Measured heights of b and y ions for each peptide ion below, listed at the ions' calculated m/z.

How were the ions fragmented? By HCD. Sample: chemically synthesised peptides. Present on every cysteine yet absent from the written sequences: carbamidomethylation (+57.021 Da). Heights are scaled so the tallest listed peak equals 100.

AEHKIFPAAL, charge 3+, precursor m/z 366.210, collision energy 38
<peaks>
132.102 100% = y1
201.087 7% = b2
203.139 10% = y2
338.146 48% = b3
466.241 14% = b4
579.325 12% = b5
631.381 10% = y6
726.393 8% = b6
</peaks>

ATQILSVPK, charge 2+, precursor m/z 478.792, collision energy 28
<peaks>
147.113 7% = y1
173.092 33% = b2
244.166 100% = y2
272.179 4% = y5++
301.151 20% = b3
328.721 1% = y6++
343.234 13% = y3
392.750 11% = y7++
414.235 11% = b4
430.266 36% = y4
443.274 14% = y8++
527.319 2% = b5
543.350 58% = y5
614.351 1% = b6
656.434 64% = y6
713.419 1% = b7
784.493 44% = y7
885.540 2% = y8
</peaks>

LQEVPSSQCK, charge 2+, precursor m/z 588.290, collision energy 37
<peaks>
147.113 35% = y1
242.150 41% = b2
307.143 13% = y2
371.193 18% = b3
522.234 17% = y4
609.266 15% = y5
706.319 100% = y6
805.387 20% = y7
934.430 12% = y8
</peaks>

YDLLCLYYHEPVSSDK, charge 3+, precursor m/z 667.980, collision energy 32
<peaks>
147.113 18% = y1
262.140 14% = y2
279.098 100% = b2
316.666 1% = y6++
349.172 15% = y3
392.182 34% = b3
436.204 32% = y4
449.717 14% = y8++
505.266 4% = b4
531.249 10% = y9++
535.272 4% = y5
612.780 15% = y10++
632.325 68% = y6
665.296 1% = b5
669.322 14% = y11++
749.338 54% = y12++
761.368 22% = y7
778.380 2% = b6
805.880 28% = y13++
862.422 18% = y14++
898.427 29% = y8
919.935 13% = y15++
1061.490 22% = y9
1224.553 18% = y10
1337.637 8% = y11
1370.609 1% = b10
1497.668 4% = y12
1610.752 1% = y13
</peaks>

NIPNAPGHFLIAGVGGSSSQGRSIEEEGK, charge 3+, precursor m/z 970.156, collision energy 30
<peaks>
147.113 3% = y1
204.134 15% = y2
228.134 20% = b2
325.187 3% = b3
333.177 6% = y3
462.219 6% = y4
510.267 11% = b5
591.262 3% = y5
725.842 4% = y14++
754.353 9% = y15++
801.400 3% = b8
832.398 9% = y17++
867.916 13% = y18++
924.458 11% = y19++
981.000 11% = y20++
981.495 8% = b21++
1054.535 14% = y21++
1123.064 9% = y22++
1151.575 6% = y23++
1174.637 5% = b11
1200.101 84% = y24++
1235.620 15% = y25++
1292.641 11% = y26++
1341.167 100% = y27++
1507.698 10% = y15
1663.788 5% = y17
1734.825 5% = y18
</peaks>

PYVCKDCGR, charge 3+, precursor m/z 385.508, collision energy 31
<peaks>
175.119 48% = y1
261.123 18% = b2
392.171 94% = y3
398.165 70% = y6++
447.700 16% = y7++
507.198 100% = y4
529.231 10% = y8++
635.293 39% = y5
795.324 58% = y6
</peaks>

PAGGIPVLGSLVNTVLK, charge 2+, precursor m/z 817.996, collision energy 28
<peaks>
147.113 1% = y1
169.097 5% = b2
226.119 5% = b3
260.197 3% = y2
283.140 39% = b4
359.265 1% = y3
396.224 71% = b5
460.313 1% = y4
493.277 2% = b6
574.356 3% = y5
592.345 5% = b7
620.387 11% = y12++
673.424 2% = y6
676.929 1% = y13++
705.429 6% = b8
705.440 6% = y14++
733.951 1% = y15++
762.451 1% = b9
769.469 1% = y16++
786.508 1% = y7
849.483 1% = b10
873.540 2% = y8
930.562 14% = y9
962.567 2% = b11
1043.646 9% = y10
1061.635 1% = b12
1142.714 3% = y11
1175.678 1% = b13
1239.767 100% = y12
1276.726 1% = b14
1352.851 1% = y13
1375.794 1% = b15
1409.873 1% = y14
1466.894 2% = y15
1537.931 1% = y16
</peaks>

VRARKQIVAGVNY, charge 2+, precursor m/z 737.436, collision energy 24
<peaks>
256.177 9% = b2
296.124 23% = y2
327.214 6% = b3
476.314 37% = b8++
483.315 16% = b4
511.833 26% = b9++
540.343 23% = b10++
589.878 58% = b11++
611.410 8% = b5
622.320 7% = y6
646.899 100% = b12++
687.902 6% = y12++
991.557 15% = y9
1218.695 21% = y11
</peaks>

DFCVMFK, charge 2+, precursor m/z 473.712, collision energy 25
<peaks>
147.113 9% = y1
263.103 14% = b2
294.181 17% = y2
342.664 7% = y5++
416.198 10% = y6++
423.133 10% = b3
425.222 18% = y3
522.202 4% = b4
524.290 26% = y4
653.242 2% = b5
684.321 100% = y5
800.311 1% = b6
831.389 2% = y6
</peaks>